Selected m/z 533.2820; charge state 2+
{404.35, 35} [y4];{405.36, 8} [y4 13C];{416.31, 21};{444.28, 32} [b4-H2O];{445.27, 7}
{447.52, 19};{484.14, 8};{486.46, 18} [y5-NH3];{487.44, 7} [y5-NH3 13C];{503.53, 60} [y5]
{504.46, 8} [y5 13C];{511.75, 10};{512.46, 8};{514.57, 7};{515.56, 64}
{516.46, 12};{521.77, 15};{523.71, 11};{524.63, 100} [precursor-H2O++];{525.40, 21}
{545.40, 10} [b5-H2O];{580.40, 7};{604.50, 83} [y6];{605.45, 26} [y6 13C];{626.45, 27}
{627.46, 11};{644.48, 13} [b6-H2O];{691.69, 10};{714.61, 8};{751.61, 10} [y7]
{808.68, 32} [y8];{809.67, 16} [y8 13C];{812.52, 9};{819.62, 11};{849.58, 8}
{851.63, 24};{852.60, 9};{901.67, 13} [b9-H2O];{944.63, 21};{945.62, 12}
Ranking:
* EQGFTVSVAK | very strong, 99%
Mods: none | Monoisotopic mass: 1064.5502 Da | Error: -0.7 ppm | Bond coverage: 5 of 9 | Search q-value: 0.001 | Neutral mass: 1064.549 Da

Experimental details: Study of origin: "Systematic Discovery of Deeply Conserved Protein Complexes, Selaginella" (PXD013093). Material from Selaginella moellendorffii was analysed. Recorded for this sample: run type: fraction series; material: green tissue; extract: native protein extract, size exclusion chromatography; fraction: SEC fraction 23. Proteolysis: trypsin. Spectra from Orbitrap Fusion Lumos. Fragment m/z values are accurate only to about 0.5.